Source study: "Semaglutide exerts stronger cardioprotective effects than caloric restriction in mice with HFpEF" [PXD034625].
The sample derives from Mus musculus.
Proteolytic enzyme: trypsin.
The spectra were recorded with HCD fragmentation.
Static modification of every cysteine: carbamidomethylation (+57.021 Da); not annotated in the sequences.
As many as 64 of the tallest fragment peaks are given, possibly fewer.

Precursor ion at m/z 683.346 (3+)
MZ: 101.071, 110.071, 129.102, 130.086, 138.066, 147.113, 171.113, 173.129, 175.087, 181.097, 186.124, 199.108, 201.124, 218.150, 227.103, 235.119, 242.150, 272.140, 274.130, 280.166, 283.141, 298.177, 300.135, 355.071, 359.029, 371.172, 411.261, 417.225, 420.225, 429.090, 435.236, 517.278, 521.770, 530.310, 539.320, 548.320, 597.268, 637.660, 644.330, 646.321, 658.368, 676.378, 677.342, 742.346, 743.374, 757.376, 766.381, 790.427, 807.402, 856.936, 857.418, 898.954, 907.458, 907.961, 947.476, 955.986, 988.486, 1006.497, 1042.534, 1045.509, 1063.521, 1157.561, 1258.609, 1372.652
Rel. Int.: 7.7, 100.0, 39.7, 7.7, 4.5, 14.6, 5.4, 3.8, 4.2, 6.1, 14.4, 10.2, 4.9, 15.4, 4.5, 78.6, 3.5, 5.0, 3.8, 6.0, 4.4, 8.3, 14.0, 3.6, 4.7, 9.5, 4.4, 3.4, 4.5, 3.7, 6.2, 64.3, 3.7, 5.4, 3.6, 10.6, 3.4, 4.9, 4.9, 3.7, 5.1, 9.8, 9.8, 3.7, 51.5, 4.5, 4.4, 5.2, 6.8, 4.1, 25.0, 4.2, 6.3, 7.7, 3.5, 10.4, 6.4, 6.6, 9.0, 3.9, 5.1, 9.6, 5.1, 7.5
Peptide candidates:
1) HPTVLQNTDGKNPEPW(+15.99)AK (prob. 70%)
Neutral mass: 2047.016 Da
Peak annotations: y1 = 147.113, y2 = 218.150, y3 = 420.225, y4 = 517.278, y5 = 646.321, y6 = 743.374, y7 = 857.418, y9 = 1042.534, y9^2+ = 521.770, y10 = 1157.561, y11 = 1258.609, y12 = 1372.652, y14^2+ = 807.402, y15^2+ = 856.936, y16^2+ = 907.458, y17^2+ = 955.986, y17^3+ = 637.660, b2 = 235.119, b4 = 435.236, b5 = 548.320, b6 = 676.378, b7 = 790.427, b9 = 1006.497, b10 = 1063.521, b14^2+ = 766.381, y1-H2O = 129.102, y1-NH3 = 130.086, y2-NH3 = 201.124, y13-NH3^2+ = 742.346, y16-NH3^2+ = 898.954, y17-NH3^2+ = 947.476, b4-H2O = 417.225, b5-H2O = 530.310, b6-H2O = 658.368, b9-H2O = 988.486, b10-H2O = 1045.509, b12-H2O^2+ = 644.330, b14-H2O^2+ = 757.376, prec-H2O^3+ = 677.342, int PT-CO = 171.113, int PT-H2O = 181.097, int GK = 186.124, int PT = 199.108, int PE = 227.103, int LQ = 242.150, int PW(+15.99)-CO = 272.140, int PTV-H2O = 280.166, int PTV = 298.177, int PW(+15.99) = 300.135, int PW(+15.99)A = 371.172, int PTVL = 411.261, int PTVLQ = 539.320, int PEPW(+15.99)A = 597.268, Q immonium = 101.071, H immonium = 110.071, y16^2+ M+1 = 907.961